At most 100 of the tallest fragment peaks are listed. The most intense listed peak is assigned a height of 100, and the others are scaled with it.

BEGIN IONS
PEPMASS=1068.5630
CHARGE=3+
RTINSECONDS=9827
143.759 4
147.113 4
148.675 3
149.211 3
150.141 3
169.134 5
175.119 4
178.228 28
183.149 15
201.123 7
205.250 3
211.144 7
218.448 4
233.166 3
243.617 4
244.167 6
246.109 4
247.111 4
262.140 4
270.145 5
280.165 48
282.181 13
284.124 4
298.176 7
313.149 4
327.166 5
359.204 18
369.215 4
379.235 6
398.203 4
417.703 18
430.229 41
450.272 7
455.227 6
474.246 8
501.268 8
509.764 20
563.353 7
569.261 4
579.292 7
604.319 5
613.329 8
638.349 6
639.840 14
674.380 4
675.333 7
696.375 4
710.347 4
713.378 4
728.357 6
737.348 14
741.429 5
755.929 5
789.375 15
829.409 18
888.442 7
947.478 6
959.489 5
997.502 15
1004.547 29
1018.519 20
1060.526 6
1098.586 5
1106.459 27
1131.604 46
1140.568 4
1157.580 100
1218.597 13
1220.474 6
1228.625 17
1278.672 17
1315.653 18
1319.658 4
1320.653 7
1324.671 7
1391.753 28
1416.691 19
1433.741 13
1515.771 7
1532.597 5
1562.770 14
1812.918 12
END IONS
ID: IFPPESSAPAPLALPLSVTSAPTAVNSSAPADK 99%
Mods: none
Chemical formula: C144H231N35O47
Mass error: -2.8 ppm
Intensity explained: 51%
Cleavages seen: 18 of 32
Protein match: Poly [ADP-ribose] polymerase (Parp1, Q921K2)
Protein positions: 357-389
Observed mass: 3202.667 Da
Order not shown by the fragments: I1-A8, P9-A10, P11-A13, P15-S17, P30-A31
Peak assignments: 147.113 [y1 +K], 262.140 [y2 +D], 430.229 [y4 +PA], 501.268 [y5 +A], 675.333 [y7 +SS], 789.375 [y8 +N], 888.442 [y9 +V], 959.489 [y10 +A], 1060.526 [y11 +T], 1157.580 [y12 +P], 579.292 [y12++], 1228.625 [y13 +A], 1315.653 [y14 +S], 1416.691 [y15 +T], 1515.771 [y16 +V], 1812.918 [y19 +PLS], 829.409 [b8], 997.502 [b10 +PA], 1278.672 [b13 +PLA], 1391.753 [b14 +L], 1140.568 [y12-NH3], 233.166 [a2], 246.109 [int SSA], 270.145 [int APT], 280.165 [int PLS-H2O], 282.181 [int APL], 284.124 [int PAD], 298.176 [int PLS], 327.166 [int SAPA], 369.215 [int PTAV], 379.235 [int PAPL], 450.272 [int PAPLA], 563.353 [int PAPLAL]

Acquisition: Sampled organism(s): Mus musculus. The study asks how Fgf/Erk signalling inhibition in mouse trophoblast stem cells turns the repressor Erf into a partner of the NCoR1/2 co-repressor complex to drive differentiation. Flag-tagged Erf or Tbl1x was pulled down from nuclear extracts of PD0325901-treated cells and interactors were identified by mass spectrometry. These two runs are Tbl1x-3xFlag pull-downs after PD treatment. The protease here was trypsin. Spectra were acquired by HCD fragmentation.